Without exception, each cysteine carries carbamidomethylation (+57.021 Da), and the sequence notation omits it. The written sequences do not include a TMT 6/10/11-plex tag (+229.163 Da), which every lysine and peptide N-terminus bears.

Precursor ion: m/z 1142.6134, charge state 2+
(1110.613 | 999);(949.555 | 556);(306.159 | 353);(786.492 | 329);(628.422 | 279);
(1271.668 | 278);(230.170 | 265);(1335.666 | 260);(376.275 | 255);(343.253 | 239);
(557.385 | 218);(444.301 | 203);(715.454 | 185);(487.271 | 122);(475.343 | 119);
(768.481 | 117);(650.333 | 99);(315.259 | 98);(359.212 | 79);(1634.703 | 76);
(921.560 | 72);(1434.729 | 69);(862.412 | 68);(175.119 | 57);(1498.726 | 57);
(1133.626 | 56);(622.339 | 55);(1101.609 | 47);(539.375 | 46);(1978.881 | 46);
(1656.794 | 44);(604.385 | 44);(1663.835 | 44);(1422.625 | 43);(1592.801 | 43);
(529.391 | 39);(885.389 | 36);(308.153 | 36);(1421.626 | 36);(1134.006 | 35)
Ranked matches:
- ITIASAYPGAEETM[Oxidation]EVK, 99%
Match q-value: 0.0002
Observed mass: 2283.212 Da
Peaks accounted for: 230.170 [whole tag], 315.259 [a1], 343.253 [b1], 376.275 [y1], 444.301 [b2], 475.343 [y2], 529.391 [a3], 539.375 [b3-H2O], 557.385 [b3], 604.385 [y3], 628.422 [b4], 715.454 [b5], 768.481 [b6-H2O], 786.492 [b6], 921.560 [a7], 949.555 [b7], 1110.613 [precursor-CH4SO 2+], 1271.668 [y10-CH4SO], 1335.666 [y10], 1434.729 [y11-CH4SO], 1498.726 [y11], 1592.801 [y13-CH4SO], 1656.794 [y13], 1663.835 [y14-CH4SO]

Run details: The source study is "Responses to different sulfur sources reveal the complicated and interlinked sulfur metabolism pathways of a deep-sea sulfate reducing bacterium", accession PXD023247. Sample: Oceanidesulfovibrio marinus. The sample: run type: fraction series; strain: CS1; material: cells. Digestion of the proteins employed trypsin. Precursors were fragmented using HCD; instrument: Q Exactive Plus.